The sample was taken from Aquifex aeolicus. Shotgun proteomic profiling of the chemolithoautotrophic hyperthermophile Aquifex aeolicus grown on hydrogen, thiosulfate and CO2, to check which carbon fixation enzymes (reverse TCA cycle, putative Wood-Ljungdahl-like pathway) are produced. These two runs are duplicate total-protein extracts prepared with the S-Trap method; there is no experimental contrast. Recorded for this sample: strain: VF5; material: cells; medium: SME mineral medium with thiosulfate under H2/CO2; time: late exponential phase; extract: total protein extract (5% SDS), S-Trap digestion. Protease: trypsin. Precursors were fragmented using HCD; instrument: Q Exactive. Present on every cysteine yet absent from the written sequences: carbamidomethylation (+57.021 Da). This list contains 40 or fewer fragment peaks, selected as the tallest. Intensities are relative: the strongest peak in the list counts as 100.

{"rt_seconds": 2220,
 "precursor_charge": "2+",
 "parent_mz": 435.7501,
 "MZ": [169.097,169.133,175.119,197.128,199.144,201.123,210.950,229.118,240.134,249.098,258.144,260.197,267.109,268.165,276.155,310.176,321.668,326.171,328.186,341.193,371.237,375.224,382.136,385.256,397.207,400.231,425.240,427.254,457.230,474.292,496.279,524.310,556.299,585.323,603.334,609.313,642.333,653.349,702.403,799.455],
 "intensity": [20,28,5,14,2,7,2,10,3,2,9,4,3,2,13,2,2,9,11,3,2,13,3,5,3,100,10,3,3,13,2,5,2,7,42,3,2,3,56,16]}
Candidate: APVEVVEK
Posterior probability: 0.99
Molecular formula: C39H67N9O13
Calculated mass: 869.4858 Da
Precursor mass error: -0.2 ppm
Share of listed intensity explained: 91%
Protein: Valine--tRNA ligase (valS, O67411)
Protein positions: 1134-1141
Neutral mass: 869.486 Da
Order not fixed by the main ion series: E7-K8
Peak labels: y2 +EK = 276.155; y3 +V = 375.224; y4 +V = 474.292; y5 +E = 603.334; y6 +V = 702.403; y7 +P = 799.455; y7++ = 400.231; b2 +AP = 169.097; b3 +V = 268.165; b4 +E = 397.207; b5 +V = 496.279; y2-H2O = 258.144; y5-H2O = 585.323; int. PV-CO = 169.133; int. PV = 197.128; int. VV = 199.144; int. VE-CO = 201.123; int. VE = 229.118; int. VEV-H2O = 310.176; int. PVE = 326.171; int. VEV = 328.186; int. PVEV = 425.240; int. VEVV = 427.254; int. EVVE = 457.230; int. PVEVV = 524.310; int. PVEVVE = 653.349